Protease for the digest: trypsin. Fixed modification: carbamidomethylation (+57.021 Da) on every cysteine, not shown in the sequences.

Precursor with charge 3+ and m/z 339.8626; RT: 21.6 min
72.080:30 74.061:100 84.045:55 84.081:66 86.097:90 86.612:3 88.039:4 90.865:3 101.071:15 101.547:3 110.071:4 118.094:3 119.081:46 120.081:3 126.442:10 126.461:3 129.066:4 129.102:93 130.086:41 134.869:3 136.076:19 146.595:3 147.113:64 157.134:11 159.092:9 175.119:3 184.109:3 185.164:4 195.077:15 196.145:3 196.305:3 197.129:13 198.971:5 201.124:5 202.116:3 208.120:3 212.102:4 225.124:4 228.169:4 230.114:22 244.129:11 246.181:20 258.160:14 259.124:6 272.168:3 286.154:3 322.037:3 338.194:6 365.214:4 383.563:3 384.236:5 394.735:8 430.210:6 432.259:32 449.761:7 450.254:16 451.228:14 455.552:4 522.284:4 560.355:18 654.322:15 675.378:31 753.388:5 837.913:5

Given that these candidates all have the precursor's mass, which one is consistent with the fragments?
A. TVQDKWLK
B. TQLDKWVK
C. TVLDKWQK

B fits best.

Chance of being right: 99%
Fragment assignments: {"72.080": "V immonium", "74.061": "y1^2", "84.045": "Q-NH3 immonium", "84.081": "K-NH3 immonium", "86.097": "L/I immonium", "88.039": "D immonium", "101.071": "Q immonium", "129.102": "y1-H2O", "130.086": "y1-NH3", "147.113": "y1", "159.092": "W immonium", "202.116": "a2", "208.120": "y3-NH3^2", "212.102": "b2-H2O", "228.169": "y2-H2O", "230.114": "b2", "244.129": "int. DK", "246.181": "y2", "258.160": "int. WV-CO", "272.168": "y4-NH3^2", "286.154": "int. WV", "338.194": "y5^2", "394.735": "y6^2", "430.210": "int. DKW", "432.259": "y3", "449.761": "y7-H2O^2", "450.254": "y7-NH3^2", "560.355": "y4", "675.378": "y5"}